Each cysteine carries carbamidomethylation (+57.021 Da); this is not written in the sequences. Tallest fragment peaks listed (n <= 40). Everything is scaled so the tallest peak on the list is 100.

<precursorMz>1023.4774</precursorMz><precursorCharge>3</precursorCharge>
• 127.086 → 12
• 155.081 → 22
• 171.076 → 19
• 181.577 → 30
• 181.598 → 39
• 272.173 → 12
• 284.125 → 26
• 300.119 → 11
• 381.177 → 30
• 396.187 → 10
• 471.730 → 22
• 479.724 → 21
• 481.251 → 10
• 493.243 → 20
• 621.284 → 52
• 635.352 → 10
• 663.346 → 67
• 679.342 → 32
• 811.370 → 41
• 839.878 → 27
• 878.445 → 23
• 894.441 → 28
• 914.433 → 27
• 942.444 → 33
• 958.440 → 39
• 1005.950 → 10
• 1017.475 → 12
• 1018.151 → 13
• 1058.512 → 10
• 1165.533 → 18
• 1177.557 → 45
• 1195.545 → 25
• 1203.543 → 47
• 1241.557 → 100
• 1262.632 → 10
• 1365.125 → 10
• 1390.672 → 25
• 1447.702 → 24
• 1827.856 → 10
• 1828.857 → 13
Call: unknown
Observed mass: 3067.410 Da

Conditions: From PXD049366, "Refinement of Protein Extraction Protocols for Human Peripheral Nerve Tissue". Species of origin: Homo sapiens. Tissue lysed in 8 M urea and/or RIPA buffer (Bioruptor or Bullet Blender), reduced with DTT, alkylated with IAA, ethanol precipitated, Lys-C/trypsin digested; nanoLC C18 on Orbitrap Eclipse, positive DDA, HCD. The sample: material: sural nerve tissue, fresh frozen; extract: 8 M urea, Bioruptor sonication. Protease for the digest: trypsin. The measurements used Orbitrap Eclipse as the mass spectrometer and HCD for fragmentation.